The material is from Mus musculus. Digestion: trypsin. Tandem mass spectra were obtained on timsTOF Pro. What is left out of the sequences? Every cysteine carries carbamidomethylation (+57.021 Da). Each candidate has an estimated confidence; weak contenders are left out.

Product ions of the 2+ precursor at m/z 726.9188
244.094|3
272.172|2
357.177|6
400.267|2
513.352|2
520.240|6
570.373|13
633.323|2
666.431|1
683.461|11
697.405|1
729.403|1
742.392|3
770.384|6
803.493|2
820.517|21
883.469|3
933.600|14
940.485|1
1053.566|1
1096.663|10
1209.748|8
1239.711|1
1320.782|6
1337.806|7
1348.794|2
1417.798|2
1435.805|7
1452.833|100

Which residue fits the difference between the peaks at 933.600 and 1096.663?
That is a gap of 163.063, so it matches tyrosine (Y) (residue mass 163.063).

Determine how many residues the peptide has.
A total of 12 residues.

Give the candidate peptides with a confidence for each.
DQLYLHIGLKPR
Certainty: 99%

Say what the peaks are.
y2 +PR = 272.17 | y3 +K = 400.27 | y4 +L = 513.35 | y5 +G = 570.37 | y6 +I = 683.46 | y7 +H = 820.52 | y8 +L = 933.60 | y9 +Y = 1096.66 | y10 +L = 1209.75 | y11 +Q = 1337.81 | b2 +DQ = 244.09 | b3 +L = 357.18 | b4 +Y = 520.24 | b5 +L = 633.32 | b6 +H = 770.38 | b7 +I = 883.47 | b8 +G = 940.49 | b9 +L = 1053.57 | y6-NH3 = 666.43 | y7-NH3 = 803.49 | y11-NH3 = 1320.78 | a6 = 742.39 | p = 1452.83